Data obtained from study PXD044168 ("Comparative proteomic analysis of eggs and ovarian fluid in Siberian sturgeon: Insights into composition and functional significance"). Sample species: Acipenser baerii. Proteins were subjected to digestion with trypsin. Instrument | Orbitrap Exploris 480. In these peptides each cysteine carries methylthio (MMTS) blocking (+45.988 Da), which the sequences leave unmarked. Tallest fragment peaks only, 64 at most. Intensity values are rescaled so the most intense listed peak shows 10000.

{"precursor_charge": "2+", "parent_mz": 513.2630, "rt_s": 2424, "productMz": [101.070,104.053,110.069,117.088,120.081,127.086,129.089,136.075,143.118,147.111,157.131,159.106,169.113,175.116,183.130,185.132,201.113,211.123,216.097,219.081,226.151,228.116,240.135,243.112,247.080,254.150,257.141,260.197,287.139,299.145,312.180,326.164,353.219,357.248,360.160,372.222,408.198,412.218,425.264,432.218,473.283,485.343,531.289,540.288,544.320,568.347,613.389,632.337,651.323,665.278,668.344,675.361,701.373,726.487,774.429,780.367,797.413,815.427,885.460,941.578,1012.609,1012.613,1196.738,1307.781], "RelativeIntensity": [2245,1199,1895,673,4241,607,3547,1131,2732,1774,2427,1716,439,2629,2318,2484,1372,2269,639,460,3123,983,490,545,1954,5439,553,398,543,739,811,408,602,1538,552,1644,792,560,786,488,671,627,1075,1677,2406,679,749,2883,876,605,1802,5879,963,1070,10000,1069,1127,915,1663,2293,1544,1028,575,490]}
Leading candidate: [-17.0265]-QVFQDLHR (prob. 99%)
Mods: cyclisation to pyroglutamate on the N-terminus
Elemental formula: C46H68N14O13
Monoisotopic mass: 1024.5090 Da
Intensity explained: 19%
Neutral mass: 1024.511 Da
Residues whose order the peaks leave open: Q1-V2
Assignments: immonium Q (101.070), immonium H (110.069), immonium F (120.081), y1 (175.116), y2 (312.180), y5-NH3++ (326.164), y3 (425.264), y4 (540.288), y5-NH3 (651.323), y5 (668.344), y6-H2O (797.413), y6 (815.427)